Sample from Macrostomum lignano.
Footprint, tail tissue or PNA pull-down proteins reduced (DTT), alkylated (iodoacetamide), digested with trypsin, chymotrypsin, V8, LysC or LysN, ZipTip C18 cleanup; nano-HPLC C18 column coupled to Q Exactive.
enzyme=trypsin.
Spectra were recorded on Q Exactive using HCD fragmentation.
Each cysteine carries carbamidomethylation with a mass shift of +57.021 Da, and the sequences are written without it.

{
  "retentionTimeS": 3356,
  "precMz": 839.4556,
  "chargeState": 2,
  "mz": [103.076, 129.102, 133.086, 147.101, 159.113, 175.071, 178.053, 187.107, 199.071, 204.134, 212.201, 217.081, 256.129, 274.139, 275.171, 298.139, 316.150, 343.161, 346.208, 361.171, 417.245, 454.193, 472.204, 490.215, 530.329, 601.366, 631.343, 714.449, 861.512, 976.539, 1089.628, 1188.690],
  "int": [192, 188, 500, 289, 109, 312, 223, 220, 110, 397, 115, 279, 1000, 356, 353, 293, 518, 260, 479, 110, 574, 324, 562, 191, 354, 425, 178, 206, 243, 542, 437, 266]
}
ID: SSVSEVLDFLALAAAGK - secure, 99%
Mods: none; Elemental formula: C75H124N18O25; Calculated monoisotopic mass: 1676.8985 Da; Share of listed intensity explained: 82%
Ions assigned:
129.102  y1-H2O
175.071  b2
187.107  y2-NH3
199.071  int(SE-H2O)
204.134  y2
217.081  int(SE)
256.129  b3-H2O
274.139  b3
275.171  y3
298.139  int(VSE-H2O)
316.150  int(VSE)
343.161  b4-H2O
346.208  y4
361.171  b4
417.245  y5
472.204  b5-H2O
490.215  b5
530.329  y6
601.366  y7
714.449  y8
861.512  y9
976.539  y10
1089.628  y11
1188.690  y12